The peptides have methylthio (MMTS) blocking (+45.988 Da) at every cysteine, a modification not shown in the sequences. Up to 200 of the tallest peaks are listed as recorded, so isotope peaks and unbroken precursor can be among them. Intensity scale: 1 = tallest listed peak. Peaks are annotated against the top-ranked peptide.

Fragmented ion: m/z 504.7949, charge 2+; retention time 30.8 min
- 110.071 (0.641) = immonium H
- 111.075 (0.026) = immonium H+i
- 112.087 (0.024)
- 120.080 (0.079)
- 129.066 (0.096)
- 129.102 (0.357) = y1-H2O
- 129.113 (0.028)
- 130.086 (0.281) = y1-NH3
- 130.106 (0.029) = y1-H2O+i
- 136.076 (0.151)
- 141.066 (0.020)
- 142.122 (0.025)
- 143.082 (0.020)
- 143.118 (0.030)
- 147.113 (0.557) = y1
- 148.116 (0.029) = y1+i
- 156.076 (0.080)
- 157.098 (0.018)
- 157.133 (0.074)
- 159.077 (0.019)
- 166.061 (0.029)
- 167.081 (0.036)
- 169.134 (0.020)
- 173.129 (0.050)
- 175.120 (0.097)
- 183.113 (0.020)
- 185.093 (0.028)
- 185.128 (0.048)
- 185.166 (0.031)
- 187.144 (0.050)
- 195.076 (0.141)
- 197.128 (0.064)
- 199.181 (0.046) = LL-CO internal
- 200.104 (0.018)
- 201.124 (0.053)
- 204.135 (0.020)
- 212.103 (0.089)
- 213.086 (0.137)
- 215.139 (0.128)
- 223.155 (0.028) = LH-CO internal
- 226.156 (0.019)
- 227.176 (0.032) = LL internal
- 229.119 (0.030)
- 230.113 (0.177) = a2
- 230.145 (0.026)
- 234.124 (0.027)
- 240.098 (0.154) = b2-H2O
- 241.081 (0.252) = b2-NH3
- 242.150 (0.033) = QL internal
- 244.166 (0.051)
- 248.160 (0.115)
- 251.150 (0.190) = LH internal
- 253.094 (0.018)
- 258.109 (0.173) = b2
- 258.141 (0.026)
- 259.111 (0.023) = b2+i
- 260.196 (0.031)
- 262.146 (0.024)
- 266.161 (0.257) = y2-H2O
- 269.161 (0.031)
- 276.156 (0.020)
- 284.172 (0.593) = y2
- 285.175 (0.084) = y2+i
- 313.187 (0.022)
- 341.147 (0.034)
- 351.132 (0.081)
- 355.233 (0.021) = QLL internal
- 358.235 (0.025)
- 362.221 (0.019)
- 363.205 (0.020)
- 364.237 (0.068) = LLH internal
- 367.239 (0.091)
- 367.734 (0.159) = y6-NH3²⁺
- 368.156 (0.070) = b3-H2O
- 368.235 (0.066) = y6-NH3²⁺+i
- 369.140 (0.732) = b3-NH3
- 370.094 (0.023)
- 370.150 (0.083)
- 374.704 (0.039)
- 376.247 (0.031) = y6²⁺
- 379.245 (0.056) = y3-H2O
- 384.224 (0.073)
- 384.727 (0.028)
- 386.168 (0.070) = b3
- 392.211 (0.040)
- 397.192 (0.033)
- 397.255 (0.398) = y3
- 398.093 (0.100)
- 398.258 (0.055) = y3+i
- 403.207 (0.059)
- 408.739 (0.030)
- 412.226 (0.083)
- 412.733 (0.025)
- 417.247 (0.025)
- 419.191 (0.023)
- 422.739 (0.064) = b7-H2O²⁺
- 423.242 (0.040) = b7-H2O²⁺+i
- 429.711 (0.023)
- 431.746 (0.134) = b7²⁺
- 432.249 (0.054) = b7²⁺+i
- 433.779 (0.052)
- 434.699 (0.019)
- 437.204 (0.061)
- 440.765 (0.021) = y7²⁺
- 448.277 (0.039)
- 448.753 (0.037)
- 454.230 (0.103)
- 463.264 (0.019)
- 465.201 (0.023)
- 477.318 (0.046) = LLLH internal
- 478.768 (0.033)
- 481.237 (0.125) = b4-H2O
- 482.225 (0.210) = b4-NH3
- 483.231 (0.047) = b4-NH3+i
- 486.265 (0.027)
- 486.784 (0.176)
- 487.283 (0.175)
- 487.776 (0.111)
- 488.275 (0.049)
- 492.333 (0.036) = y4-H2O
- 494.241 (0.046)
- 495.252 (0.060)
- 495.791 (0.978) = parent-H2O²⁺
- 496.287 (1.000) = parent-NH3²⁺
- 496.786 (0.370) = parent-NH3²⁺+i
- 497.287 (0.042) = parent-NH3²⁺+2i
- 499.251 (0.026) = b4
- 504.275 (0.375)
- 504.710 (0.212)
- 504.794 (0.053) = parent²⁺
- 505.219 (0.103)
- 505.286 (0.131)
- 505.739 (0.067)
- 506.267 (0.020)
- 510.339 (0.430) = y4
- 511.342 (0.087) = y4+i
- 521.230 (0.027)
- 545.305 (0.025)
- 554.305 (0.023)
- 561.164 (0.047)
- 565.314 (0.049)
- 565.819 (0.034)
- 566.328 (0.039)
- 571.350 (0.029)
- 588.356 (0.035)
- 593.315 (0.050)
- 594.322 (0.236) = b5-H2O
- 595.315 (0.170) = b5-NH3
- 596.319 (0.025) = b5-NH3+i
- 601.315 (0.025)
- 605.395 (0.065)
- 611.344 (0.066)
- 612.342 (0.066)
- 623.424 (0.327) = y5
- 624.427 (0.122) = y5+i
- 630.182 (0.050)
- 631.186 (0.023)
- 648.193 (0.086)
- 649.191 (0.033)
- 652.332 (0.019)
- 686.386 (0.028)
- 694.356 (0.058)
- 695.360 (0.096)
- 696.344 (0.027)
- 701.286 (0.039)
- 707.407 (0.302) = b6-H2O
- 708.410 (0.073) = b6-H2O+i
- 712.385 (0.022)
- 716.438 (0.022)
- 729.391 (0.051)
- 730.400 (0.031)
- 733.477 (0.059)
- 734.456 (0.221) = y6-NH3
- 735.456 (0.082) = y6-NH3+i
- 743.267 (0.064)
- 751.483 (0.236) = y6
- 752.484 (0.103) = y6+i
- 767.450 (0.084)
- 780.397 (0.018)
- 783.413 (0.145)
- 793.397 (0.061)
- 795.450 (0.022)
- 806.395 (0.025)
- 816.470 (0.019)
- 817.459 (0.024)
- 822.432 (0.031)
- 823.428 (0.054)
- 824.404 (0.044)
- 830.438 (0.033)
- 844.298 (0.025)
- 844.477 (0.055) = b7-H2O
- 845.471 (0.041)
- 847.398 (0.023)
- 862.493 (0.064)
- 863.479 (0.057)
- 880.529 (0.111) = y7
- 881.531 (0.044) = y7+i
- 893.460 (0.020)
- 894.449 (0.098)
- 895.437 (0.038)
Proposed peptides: {"QEQLLLHK": 0.99}
PTMs: none | Elemental formula: C45H77N13O13 | Precursor mass error: -1.1 ppm | Share of listed intensity explained: 61% | Cleavages seen: 7 of 7 | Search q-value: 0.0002 | Precursor neutral mass: 1007.575 Da

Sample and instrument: Sampled organism(s): Rattus norvegicus. Sample conditions: strain: BXH6 recombinant inbred; material: liver; genotype: wild type. The digestion used trypsin. Instrument: Orbitrap Exploris 480 (fragmentation by HCD).